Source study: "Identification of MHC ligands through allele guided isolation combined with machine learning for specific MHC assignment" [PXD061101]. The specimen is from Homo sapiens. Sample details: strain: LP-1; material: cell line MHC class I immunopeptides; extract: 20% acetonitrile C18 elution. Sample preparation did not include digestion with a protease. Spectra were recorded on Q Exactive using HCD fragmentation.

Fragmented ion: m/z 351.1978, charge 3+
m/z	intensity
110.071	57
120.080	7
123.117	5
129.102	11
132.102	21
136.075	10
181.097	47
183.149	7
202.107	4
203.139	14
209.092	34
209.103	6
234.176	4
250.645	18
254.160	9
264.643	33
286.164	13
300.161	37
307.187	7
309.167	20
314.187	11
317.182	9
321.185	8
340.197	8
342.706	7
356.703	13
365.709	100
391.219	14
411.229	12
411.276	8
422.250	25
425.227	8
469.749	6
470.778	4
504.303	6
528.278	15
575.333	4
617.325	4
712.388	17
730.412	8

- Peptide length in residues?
  9 residues in total.

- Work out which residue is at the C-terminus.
  Leucine or isoleucine (L/I)

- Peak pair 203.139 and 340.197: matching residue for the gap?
  That is a gap of 137.058, so it matches histidine (H) (residue mass 137.059).

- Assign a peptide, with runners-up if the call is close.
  {"[Gln->pyro-Glu]-QPLPRHHAL": 0.99}

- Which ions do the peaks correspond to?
  110.071  imm(H)
132.102  y1
181.097  a2
203.139  y2
209.092  b2
209.103  int(HA)
254.160  int(PR)
314.187  y8(3+)
317.182  y5(2+)
340.197  y3
365.709  y6(2+)
391.219  int(PRH)
422.250  y7(2+)
425.227  b7(2+)
470.778  y8(2+)
504.303  int(LPRH)
528.278  int(PRHH)
575.333  b5
712.388  b6
730.412  y6